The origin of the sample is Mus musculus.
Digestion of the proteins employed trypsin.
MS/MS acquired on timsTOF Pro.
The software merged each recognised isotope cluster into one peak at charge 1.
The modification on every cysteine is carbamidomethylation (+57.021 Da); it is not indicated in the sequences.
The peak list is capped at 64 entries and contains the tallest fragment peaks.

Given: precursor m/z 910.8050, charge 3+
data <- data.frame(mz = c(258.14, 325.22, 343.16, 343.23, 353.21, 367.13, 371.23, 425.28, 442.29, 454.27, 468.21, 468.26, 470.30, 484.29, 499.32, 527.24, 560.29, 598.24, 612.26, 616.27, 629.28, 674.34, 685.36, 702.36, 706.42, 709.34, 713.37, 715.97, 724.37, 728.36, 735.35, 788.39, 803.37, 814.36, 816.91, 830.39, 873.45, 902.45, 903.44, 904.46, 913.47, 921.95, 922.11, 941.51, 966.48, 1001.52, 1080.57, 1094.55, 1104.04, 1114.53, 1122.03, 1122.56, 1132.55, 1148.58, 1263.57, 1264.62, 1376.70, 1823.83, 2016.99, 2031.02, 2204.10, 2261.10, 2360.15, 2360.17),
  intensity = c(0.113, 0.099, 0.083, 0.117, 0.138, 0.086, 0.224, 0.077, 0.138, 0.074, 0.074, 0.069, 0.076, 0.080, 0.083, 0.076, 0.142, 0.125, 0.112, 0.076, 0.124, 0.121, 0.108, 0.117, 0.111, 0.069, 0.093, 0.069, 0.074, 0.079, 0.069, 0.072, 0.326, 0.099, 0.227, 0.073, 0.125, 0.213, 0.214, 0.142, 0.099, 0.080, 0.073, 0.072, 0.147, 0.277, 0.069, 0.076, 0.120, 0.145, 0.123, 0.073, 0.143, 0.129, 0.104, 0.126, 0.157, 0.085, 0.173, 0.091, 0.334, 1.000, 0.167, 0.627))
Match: GLSLVGGESANIGQALDFVVENHFTR
How sure: secure
Backbone bonds with an ion: 16 of 25 | Protein match: Collagen alpha-3(VI) chain (Col6a3, E9PWQ3) | Protein positions: 310-335 | Organism: Mus musculus | Stretches of unproven order: G1-S3, G7-E8, S9-N11, L16-D17, H23-R26
Ion assignments:
y4	560.29
y5	674.34
y6	803.37
y7	902.45
y8	1001.52
y9	1148.58
y11	1376.70
y12++	724.37
y13++	788.39
y14++	816.91
y15++	873.45
y20	2204.10
y21	2261.10
y22	2360.17
b3	258.14
b4	371.23
b5	470.30
b8	713.37
y16-NH3++	921.95
y21-H2O++	1122.03
y21-NH3++	1122.56
b4-H2O	353.21
b12-H2O	1080.57
a4	343.23
internal VEN	343.16